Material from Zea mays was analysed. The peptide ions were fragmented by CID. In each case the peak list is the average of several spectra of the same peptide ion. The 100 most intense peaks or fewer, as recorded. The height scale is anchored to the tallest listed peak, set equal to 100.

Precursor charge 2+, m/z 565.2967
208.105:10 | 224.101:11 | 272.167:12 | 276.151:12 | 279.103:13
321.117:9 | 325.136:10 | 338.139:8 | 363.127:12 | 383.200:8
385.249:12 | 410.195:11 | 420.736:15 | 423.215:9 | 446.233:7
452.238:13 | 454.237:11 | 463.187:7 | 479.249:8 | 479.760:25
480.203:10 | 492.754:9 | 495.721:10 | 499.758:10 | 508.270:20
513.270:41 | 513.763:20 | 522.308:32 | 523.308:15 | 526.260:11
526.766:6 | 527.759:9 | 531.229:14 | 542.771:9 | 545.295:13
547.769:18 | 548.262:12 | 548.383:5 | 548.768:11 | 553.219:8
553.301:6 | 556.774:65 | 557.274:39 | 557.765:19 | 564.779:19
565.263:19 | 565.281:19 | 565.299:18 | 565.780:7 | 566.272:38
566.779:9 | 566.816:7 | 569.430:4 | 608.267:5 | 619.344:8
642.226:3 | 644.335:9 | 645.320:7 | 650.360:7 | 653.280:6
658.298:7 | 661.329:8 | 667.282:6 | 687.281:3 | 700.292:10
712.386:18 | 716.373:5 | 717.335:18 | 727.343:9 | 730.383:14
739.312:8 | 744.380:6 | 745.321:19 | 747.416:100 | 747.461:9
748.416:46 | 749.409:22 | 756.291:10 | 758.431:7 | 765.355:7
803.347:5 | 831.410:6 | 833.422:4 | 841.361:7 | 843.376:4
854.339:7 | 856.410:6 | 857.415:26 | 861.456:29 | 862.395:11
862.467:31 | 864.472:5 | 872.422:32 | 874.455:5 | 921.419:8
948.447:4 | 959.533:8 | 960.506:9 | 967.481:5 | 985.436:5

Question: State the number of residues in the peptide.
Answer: It has 10 residues.

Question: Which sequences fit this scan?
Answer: NGPNPQHLPR 0.99

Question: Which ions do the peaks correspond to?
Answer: 747.416 -> y6 | 556.774 -> precursor-NH3^2 | 748.416 -> y6+i | 557.274 -> precursor-NH3^2+i | 522.308 -> y4 | 862.467 -> y7+i | 861.456 -> y7 | 479.760 -> y8^2 | 749.409 -> y6+2i | 508.270 -> y9^2 | 565.281 -> precursor^2 | 745.321 -> b7 | 717.335 -> a7 | 523.308 -> y4+i | 730.383 -> y6-NH3 | 385.249 -> y3 | 272.167 -> y2 | 480.203 -> b5 | 499.758 -> y9-NH3^2 | 841.361 -> b8-NH3 | 463.187 -> b5-NH3 | 650.360 -> y5 | 565.780 -> precursor^2+i | 608.267 -> b6

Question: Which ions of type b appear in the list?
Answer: b5, b6 and b7.

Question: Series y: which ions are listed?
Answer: y2, y3, y4, y5, y6, y7, y8 and y9.

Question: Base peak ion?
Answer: For m/z 747.416, the assignment is y6: the last 6 residues (PQHLPR), charge 1+.

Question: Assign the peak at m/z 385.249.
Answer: The peak at m/z 385.249 is assigned to y3, which represents the last 3 residues (LPR), charge 1+.